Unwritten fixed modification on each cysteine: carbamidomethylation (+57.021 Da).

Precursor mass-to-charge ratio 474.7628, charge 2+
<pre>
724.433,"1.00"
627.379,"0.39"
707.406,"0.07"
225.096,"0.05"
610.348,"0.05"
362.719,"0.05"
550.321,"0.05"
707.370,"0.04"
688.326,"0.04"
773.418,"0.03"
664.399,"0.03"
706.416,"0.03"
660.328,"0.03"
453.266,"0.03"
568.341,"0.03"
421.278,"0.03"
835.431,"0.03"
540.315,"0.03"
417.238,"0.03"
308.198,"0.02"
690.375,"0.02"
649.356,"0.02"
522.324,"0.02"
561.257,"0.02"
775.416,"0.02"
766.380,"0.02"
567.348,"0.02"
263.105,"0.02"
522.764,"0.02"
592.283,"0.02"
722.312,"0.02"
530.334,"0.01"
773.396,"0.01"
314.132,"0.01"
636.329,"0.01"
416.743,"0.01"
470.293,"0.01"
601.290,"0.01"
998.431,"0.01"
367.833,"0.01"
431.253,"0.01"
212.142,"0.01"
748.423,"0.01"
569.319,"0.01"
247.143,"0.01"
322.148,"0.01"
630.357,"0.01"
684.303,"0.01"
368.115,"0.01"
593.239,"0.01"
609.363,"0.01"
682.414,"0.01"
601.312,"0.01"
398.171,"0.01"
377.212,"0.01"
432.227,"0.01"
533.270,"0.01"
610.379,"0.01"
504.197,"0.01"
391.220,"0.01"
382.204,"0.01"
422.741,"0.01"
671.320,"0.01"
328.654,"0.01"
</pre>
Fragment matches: y3 +LER at 417.238, y4 +L at 530.334, y5 +P at 627.379, y6 +P at 724.433, y6^2 at 362.719, y7^2 +H at 431.253, b2 +SH at 225.096, b3 +P at 322.148, y5-18 at 609.363, y5-17 at 610.348, y6-18 at 706.416, y6-17 at 707.406, y7-17^2 at 422.741, internal PPLL at 421.278, internal PLLE at 453.266, internal PPLLE at 550.321
Match: SHPPLLER (prob. 95%)
Error: -8.2 ppm

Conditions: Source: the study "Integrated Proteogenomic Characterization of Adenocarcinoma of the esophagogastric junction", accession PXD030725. The sample was prepared from Homo sapiens. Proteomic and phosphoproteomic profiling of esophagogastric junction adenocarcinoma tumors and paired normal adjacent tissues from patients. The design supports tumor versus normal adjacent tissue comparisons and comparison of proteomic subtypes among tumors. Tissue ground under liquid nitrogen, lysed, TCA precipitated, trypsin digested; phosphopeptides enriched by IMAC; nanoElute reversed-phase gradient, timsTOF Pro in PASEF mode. Cleavage enzyme: trypsin.